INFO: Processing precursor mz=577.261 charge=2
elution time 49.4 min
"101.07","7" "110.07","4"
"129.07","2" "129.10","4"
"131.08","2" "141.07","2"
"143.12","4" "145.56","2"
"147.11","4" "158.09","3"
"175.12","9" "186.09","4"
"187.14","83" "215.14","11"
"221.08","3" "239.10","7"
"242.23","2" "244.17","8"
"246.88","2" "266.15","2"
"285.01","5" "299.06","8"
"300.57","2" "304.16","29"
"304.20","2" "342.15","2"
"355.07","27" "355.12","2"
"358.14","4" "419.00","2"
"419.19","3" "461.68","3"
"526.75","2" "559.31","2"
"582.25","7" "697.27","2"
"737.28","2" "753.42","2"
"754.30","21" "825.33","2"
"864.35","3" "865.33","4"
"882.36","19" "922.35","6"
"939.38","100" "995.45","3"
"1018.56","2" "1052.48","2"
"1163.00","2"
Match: TLGQD[Carbamidomethyl]YDER
ID confidence: medium
Not ruled out: n/a
Measured neutral mass: 1152.507 Da
Peak identities: y7 (939.38), a2 (187.14), y2 (304.16), y5 (754.30), y6 (882.36), b2 (215.14), y1 (175.12), a3 (244.17), y4 (582.25), imm(Q) (101.07), y7-NH3 (922.35), y6-NH3 (865.33), internal-GQD[Carbamidomethyl] (358.14), internal-GQ (186.09), y1-NH3 (158.09), y3 (419.19), y7-NH3(2+) (461.68), y6-H2O (864.35), y8 (1052.48), y5-NH3 (737.28)

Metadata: Sample species: Saccharomyces cerevisiae. Sample conditions: material: mitochondria. The protease here was trypsin. The mass spectrometer was Orbitrap Exploris 480.